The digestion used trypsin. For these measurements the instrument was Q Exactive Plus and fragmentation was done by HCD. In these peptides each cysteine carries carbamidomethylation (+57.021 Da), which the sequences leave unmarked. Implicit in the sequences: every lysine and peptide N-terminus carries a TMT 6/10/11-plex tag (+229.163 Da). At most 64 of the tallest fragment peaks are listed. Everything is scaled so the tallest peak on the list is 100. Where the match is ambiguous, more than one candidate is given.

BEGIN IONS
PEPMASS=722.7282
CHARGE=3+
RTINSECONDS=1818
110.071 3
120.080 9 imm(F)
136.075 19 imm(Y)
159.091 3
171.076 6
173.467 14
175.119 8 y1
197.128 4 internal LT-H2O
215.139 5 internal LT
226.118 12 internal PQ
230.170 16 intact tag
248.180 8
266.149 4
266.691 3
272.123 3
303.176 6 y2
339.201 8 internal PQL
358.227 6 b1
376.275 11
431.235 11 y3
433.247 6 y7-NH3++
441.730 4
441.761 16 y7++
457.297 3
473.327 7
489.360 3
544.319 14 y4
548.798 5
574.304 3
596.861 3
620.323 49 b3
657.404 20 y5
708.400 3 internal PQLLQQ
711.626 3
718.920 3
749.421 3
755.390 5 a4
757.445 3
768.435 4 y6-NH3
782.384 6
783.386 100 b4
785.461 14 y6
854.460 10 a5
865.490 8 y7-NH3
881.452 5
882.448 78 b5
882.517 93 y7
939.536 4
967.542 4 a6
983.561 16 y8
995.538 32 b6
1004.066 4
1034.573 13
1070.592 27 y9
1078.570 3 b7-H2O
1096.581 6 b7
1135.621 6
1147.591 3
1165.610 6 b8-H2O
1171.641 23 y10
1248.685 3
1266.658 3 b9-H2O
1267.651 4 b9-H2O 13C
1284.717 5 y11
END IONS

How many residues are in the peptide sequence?
Number of residues: 16.

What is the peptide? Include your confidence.
1. QFDYVLTSTPQLLQQR | 99%

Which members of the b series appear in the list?
b1, b3, b4, b5, b6 and b7.

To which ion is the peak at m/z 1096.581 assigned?
m/z: 1096.581 | Ion: b7 | Description: the first 7 residues (QFDYVLT), charge 1+